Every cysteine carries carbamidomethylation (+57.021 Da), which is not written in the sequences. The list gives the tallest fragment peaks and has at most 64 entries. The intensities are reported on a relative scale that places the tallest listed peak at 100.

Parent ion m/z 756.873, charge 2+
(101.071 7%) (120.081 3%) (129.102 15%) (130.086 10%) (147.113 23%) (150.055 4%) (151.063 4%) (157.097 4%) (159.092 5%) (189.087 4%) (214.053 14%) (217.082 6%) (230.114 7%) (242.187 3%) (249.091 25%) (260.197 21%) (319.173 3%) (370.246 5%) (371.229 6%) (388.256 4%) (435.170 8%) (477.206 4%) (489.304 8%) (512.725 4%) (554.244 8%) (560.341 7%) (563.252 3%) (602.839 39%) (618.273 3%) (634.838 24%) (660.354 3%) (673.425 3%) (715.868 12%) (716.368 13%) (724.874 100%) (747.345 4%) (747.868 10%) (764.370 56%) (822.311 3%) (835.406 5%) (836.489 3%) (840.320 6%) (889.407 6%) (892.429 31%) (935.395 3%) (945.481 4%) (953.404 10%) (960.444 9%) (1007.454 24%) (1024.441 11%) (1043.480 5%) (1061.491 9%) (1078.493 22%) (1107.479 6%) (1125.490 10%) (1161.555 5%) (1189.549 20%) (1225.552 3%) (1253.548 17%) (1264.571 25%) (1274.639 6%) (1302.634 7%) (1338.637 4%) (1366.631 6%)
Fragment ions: 147.11 [y1+ +K], 260.20 [y2+ +I], 388.26 [y3+ +Q], 489.30 [y4+ +T], 560.34 [y5+ +A], 673.43 [y6+ +L], 836.49 [y7+ +Y], 634.84 [y10++ +M[Oxidation]RE], 840.32 [b6+], 953.40 [b7+ +L], 477.21 [b7++], 1024.44 [b8+ +A], 512.73 [b8++], 1125.49 [b9+ +T], 563.25 [b9++], 1253.55 [b10+ +Q], 1366.63 [b11+ +I], 129.10 [y1-H2O+], 130.09 [y1-NH3+], 242.19 [y2-H2O+], 370.25 [y3-H2O+], 371.23 [y3-NH3+], 602.84 [y10-CH4SO++], 822.31 [b6-H2O+], 889.41 [b7-CH4SO+], 935.40 [b7-H2O+], 960.44 [b8-CH4SO+], 1061.49 [b9-CH4SO+], 1107.48 [b9-H2O+], 554.24 [b9-H2O++], 1189.55 [b10-CH4SO+], 618.27 [b10-H2O++], 1302.63 [b11-CH4SO+], 217.08 [a2+], 1225.55 [a10+], 1338.64 [a11+], 724.87 [precursor-CH4SO++], 747.87 [precursor-H2O++], 101.07 [imm. Q]
Interpretation: EDM[Oxidation]REYLATQIK - 99%
Formula: C64H105N17O23S; Calculated mass: 1511.7290 Da; Explained intensity: 60%; Bond coverage: 8 of 11
Looks chimeric with: TM[Oxidation]WADGAPGYQSGR, 2+, precursor 756.83. Ions: 249.09 [b2+], 319.17 [y3+], 435.17 [b3+], 764.37 [y7+], 835.41 [y8+], 892.43 [y9+], 1007.45 [y10+], 1078.49 [y11+], 1264.57 [y12+]

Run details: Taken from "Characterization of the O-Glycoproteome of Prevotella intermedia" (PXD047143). The biological source of the sample is Prevotella intermedia ATCC 25611 = DSM 20706. Experimental condition: strain: ATCC 25611. Digestion protease: trypsin. The mass spectrometer was Orbitrap Fusion Lumos.